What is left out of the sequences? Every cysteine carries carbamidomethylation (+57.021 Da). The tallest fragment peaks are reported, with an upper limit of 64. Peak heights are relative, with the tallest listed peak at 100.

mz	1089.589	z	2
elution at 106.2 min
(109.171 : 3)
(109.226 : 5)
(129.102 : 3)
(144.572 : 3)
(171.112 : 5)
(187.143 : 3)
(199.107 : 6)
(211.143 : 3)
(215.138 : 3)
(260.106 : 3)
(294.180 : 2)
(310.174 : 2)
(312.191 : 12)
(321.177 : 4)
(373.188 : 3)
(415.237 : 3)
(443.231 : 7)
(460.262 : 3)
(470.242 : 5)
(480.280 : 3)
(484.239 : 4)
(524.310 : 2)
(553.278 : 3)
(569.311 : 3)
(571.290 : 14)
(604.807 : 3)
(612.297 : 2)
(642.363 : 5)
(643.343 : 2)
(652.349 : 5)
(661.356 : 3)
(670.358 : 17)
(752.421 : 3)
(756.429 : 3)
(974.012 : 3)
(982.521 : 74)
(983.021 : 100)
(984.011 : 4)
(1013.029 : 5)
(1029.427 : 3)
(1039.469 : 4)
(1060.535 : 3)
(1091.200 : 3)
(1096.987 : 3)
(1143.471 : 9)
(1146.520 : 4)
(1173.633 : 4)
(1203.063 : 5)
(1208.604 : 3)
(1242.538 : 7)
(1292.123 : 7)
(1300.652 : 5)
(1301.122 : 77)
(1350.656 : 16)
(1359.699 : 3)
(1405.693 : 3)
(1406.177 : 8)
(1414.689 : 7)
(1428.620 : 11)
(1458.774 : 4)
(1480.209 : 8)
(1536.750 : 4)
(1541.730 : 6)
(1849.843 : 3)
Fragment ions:
y2: 310.174
y4: 480.280
y5: 643.343
y6: 756.429
y17^2+: 982.521
b2: 215.138
b3: 312.191
y1-H2O: 129.102
y17-NH3^2+: 974.012
b3-H2O: 294.180
a2: 187.143
y17^2+ 13C: 983.021
Possible peptides:
#1 TLPPTQSNEDLLILYGLYK [90%]
Formula: C101H160N22O31
Theoretical neutral mass: 2177.1620 Da
Intensity explained: 39%
Bond coverage: 6 of 18
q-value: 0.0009
Order not fixed by the main ion series: T1-L2, P4-I13, G16-L17, Y18-K19

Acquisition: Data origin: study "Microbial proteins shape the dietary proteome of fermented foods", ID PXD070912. Sample details: material: tempeh; extract: SDS lysate, S-Trap tryptic peptides. Enzyme: trypsin. How were the spectra acquired? On Orbitrap Exploris 480, using HCD.